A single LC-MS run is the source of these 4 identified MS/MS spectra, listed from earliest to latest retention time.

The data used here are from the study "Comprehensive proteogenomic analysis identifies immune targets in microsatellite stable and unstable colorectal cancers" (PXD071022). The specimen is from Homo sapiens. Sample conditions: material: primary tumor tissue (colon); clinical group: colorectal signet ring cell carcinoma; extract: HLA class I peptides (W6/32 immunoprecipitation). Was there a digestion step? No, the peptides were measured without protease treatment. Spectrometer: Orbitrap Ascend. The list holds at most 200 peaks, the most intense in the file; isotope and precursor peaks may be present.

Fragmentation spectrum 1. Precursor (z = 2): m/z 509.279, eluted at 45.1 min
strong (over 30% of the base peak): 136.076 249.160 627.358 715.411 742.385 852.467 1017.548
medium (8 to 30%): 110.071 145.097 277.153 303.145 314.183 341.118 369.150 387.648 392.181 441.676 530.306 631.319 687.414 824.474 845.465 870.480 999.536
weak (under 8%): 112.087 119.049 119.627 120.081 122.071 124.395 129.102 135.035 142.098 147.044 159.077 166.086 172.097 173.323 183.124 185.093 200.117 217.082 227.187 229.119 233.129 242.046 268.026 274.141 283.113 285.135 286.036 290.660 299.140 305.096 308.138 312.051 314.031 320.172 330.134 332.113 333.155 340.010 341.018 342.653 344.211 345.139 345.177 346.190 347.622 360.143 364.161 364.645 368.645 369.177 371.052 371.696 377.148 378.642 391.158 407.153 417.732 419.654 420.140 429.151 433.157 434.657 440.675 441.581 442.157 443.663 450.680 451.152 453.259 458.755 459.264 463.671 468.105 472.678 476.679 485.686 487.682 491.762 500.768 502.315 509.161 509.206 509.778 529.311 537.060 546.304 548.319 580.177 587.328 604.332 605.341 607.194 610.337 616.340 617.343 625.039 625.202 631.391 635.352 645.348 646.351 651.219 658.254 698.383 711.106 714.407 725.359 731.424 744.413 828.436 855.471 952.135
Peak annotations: 110.071 = Imm-H, 112.087 = Imm-R-NH3, 120.081 = Imm-F, 145.097 = a2, 166.086 = y1, 274.141 = b3, 285.135 = y2-H2O, 303.145 = y2, 417.732 = b8-H2O++, 458.755 = y8++, 500.768 = precursor-NH3++, 529.311 = b5, 616.340 = b6, 617.343 = b6 isotope, 645.348 = y5, 646.351 = y5 isotope, 687.414 = a7, 698.383 = b7-NH3, 715.411 = b7, 744.413 = y6, 824.474 = a8, 828.436 = y7-NH3, 845.465 = y7, 852.467 = b8, 1017.548 = precursor
Potential peptides:
#1 TATVRSVHF (prob. 0.99)
PTMs: none
Calculated monoisotopic mass: 1016.5403 Da
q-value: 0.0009
Measured neutral mass: 1016.543 Da
Probably mixed in: YLDPAQRGV, charge 2, m/z 509.77; its peaks: 277.153 = b2, 392.181 = b3, 530.306 = y5, 627.358 = y6, 742.385 = y7, 855.471 = y8

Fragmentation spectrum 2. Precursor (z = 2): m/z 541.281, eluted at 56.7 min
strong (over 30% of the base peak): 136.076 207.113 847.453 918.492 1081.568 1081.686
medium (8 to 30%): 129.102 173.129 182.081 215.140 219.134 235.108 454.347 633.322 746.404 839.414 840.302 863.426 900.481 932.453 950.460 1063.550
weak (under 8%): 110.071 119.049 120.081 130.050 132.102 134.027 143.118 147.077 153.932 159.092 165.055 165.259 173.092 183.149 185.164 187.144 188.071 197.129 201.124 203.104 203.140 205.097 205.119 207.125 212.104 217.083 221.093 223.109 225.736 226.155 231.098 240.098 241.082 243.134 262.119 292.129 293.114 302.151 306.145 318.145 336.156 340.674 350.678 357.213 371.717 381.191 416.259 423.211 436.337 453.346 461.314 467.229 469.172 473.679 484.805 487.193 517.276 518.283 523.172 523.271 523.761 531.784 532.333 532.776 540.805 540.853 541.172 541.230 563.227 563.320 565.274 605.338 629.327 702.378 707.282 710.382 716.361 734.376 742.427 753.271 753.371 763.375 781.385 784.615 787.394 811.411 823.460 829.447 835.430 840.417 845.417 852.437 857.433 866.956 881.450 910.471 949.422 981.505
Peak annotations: 132.102 = y1, 136.076 = Imm-Y, 173.092 = internal-AT, 187.144 = internal-TL-CO, 197.129 = internal-TL-H2O, 201.124 = y2-H2O, 207.113 = a2, 215.140 = internal-TL, 217.083 = internal-ES, 219.134 = y2, 235.108 = b2, 318.145 = b3-H2O, 336.156 = b3, 423.211 = b7-H2O++, 605.338 = b5, 633.322 = y5, 746.404 = y6, 829.447 = y7-H2O, 835.430 = a7, 845.417 = b7-H2O, 847.453 = y7, 863.426 = b7, 900.481 = y8-H2O, 918.492 = y8, 932.453 = b8-H2O, 950.460 = b8
Potential peptides:
#1 YATLREESL (prob. 0.99)
PTMs: none
Calculated monoisotopic mass: 1080.5451 Da
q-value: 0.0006
Measured neutral mass: 1080.547 Da

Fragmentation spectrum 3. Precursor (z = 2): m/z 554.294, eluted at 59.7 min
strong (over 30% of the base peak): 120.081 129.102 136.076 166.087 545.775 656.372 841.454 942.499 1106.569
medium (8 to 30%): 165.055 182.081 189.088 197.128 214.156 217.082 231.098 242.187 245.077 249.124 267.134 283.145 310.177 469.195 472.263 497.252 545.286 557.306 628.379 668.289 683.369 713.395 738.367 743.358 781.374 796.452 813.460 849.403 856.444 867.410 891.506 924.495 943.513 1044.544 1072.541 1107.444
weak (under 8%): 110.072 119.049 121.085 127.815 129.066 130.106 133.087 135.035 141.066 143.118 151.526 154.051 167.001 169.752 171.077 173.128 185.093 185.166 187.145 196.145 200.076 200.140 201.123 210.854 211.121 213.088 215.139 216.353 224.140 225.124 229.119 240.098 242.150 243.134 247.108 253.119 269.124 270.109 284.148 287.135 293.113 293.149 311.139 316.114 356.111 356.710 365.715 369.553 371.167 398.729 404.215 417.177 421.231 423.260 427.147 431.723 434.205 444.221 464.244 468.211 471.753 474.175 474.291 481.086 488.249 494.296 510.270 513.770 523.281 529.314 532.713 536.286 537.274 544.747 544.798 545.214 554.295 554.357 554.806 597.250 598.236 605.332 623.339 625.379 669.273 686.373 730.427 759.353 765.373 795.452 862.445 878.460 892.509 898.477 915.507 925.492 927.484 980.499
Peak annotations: 120.081 = Imm-F, 121.085 = Imm-F isotope, 166.087 = y1, 189.088 = a2, 217.082 = b2, 249.124 = y2-H2O, 267.134 = y2, 269.124 = internal-GQT-H2O, 270.109 = b3-H2O, 287.135 = internal-GQT, 421.231 = b8++, 434.205 = y4-H2O, 444.221 = b4, 471.753 = b9++, 529.314 = a5, 545.286 = precursor-H2O++, 545.775 = precursor-NH3++, 554.295 = precursor++, 557.306 = b5, 628.379 = a6, 656.372 = b6, 713.395 = b7, 813.460 = a8, 841.454 = b8, 891.506 = y8, 892.509 = y8 isotope, 924.495 = b9-H2O, 925.492 = b9-H2O isotope, 942.499 = b9
Potential peptides:
#1 SEARLVGQTF (prob. 0.99)
PTMs: none
Calculated monoisotopic mass: 1106.5720 Da
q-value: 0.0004
Measured neutral mass: 1106.573 Da
Probably mixed in: QLEDEALKY, charge 2, m/z 554.78; its peaks: 182.081 = y1, 242.150 = b2, 310.177 = y2, 423.260 = y3, 494.296 = y4, 623.339 = y5, 738.367 = y6, 867.410 = y7, 927.484 = b8, 980.499 = y8

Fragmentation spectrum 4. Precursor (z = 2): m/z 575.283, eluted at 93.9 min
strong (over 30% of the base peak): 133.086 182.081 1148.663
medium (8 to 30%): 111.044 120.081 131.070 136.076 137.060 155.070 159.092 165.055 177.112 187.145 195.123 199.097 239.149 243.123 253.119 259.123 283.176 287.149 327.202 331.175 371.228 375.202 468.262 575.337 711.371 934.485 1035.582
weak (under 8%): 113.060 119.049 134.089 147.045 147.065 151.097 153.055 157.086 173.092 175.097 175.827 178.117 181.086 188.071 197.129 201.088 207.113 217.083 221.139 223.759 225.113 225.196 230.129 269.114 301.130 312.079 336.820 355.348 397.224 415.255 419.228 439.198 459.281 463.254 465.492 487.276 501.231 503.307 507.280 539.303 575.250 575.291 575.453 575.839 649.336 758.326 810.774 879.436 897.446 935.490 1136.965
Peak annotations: 136.076 = Imm-Y, 159.092 = Imm-W, 173.092 = b2, 182.081 = y1, 253.119 = y2, 439.198 = y3, 501.231 = b5, 649.336 = y5, 711.371 = b7, 879.436 = b8-H2O, 897.446 = b8
Potential peptides:
#1 ATEQAPLWAY (prob. 0.99)
PTMs: none
Calculated monoisotopic mass: 1148.5502 Da
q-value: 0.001
Measured neutral mass: 1148.551 Da